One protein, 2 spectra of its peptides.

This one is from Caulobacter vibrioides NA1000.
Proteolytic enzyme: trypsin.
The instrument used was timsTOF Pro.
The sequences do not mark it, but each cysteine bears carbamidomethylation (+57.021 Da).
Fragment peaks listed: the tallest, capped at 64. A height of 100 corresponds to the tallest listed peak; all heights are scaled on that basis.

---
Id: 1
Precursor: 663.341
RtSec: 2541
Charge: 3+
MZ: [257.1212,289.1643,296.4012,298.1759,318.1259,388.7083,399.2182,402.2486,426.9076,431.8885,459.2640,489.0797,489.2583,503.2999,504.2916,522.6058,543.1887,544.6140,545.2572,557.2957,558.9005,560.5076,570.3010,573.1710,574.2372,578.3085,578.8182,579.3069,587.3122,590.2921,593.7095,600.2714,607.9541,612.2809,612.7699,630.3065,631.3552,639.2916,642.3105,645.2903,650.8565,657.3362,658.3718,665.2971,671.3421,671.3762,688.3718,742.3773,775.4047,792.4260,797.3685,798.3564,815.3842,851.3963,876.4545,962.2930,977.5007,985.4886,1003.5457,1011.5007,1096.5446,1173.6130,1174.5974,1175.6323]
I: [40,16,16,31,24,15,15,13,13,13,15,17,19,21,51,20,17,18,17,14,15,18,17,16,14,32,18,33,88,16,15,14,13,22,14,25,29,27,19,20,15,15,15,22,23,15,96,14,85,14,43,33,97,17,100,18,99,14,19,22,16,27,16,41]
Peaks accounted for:
mz,ion
876.4545,y8+
977.5007,y9+
815.3842,b8+
688.3718,y6+
587.3122,y11++
775.4047,y7+
797.3685,b8-H2O+
257.1212,b3+
798.3564,b8-NH3+
578.3085,y11-H2O++
298.1759,internal-PVT
631.3552,y5+
1173.6130,y11+
318.1259,internal-MW
671.3421,y6-NH3+
1011.5007,b10+
503.2999,y4+
645.2903,b6+
489.2583,y9++
289.1643,y2+
657.3362,prec-H2O+++
792.4260,y15-NH3++
574.2372,b5+
402.2486,y3+
Call: NAAMWAGLPVTTSGQTINR (99%)

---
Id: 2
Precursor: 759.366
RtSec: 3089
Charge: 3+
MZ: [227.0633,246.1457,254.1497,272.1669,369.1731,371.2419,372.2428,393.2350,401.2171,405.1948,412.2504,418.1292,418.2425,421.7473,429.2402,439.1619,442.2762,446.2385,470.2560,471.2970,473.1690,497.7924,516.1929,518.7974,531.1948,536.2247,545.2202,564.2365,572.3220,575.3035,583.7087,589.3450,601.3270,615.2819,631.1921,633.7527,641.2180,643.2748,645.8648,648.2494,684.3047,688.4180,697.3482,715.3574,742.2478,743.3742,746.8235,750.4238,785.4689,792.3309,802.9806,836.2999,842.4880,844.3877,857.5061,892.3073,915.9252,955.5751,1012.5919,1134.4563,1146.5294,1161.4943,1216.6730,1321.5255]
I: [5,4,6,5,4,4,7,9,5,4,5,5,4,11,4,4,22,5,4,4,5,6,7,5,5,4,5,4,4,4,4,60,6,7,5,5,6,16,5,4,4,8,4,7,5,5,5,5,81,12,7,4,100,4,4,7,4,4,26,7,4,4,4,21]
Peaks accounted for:
mz,ion
842.4880,y8+
785.4689,y7+
589.3450,y5+
1012.5919,y10+
442.2762,y4+
1321.5255,b13+
643.2748,internal-PDEMGI
792.3309,b8+
421.7473,y8++
393.2350,y7++
688.4180,y6+
254.1497,internal-GPV
473.1690,internal-PDEM
446.2385,b5+
272.1669,y2+
401.2171,internal-GPVF
371.2419,y3+
915.9252,y17++
572.3220,y11++
955.5751,y9+
418.2425,a5+
Call: GFAVAGCEPDEMGIGPVFAVPR (99%)

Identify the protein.
acetyl-CoA C-acyltransferase (CCNA_03575, A0A0H3CFB3).

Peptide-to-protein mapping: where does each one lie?
NAAMWAGLPVTTSGQTINR (70-88), GFAVAGCEPDEMGIGPVFAVPR (280-301).

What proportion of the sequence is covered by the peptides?
Residues covered: 41; residues in the protein: 395; coverage: 10%.